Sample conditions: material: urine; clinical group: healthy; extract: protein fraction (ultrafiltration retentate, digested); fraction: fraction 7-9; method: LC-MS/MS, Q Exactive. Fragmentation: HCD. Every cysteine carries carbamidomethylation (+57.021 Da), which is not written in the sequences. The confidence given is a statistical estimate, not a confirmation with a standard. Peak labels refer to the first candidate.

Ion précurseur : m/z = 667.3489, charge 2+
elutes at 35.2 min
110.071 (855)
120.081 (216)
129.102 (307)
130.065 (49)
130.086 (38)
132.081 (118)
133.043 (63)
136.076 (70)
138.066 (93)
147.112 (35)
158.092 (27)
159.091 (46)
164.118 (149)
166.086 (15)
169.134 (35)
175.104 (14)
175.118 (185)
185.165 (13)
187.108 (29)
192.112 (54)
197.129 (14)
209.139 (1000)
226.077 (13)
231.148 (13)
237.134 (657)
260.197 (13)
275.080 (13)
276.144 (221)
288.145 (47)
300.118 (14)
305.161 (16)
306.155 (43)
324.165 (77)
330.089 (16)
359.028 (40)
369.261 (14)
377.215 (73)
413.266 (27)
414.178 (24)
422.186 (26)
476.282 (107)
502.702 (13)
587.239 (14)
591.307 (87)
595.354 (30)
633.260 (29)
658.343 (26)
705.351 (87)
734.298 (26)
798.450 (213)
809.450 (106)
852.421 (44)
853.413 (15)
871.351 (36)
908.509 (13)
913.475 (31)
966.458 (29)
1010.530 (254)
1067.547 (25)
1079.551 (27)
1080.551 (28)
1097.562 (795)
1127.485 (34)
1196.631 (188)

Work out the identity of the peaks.
- 110.07: immonium H
- 120.08: immonium F
- 136.08: immonium Y
- 158.09: y1-NH3
- 175.12: y1
- 187.11: VS internal
- 209.14: a2
- 237.13: b2
- 300.12: SPD internal
- 305.16: y2-NH3
- 306.16: b3-H2O
- 324.17: b3
- 658.34: prec-H2O^2+
- 798.45: y6
- 913.48: y7
- 1010.53: y8
- 1079.55: y9-H2O
- 1080.55: y9-H2O M+1
- 1097.56: y9
- 1196.63: y10

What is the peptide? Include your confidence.
HVSPDSLYLFR
Confidence: 0.99

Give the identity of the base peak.
That peak, m/z 209.139, is a2: the first 2 residues (HV), charge 1+, minus CO.

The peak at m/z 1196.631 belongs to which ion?
Peak at m/z 1196.631, assigned y10: the last 10 residues (VSPDSLYLFR), charge 1+.

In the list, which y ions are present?
y1, y6, y7, y8, y9 and y10.

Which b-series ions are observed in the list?
b2 and b3.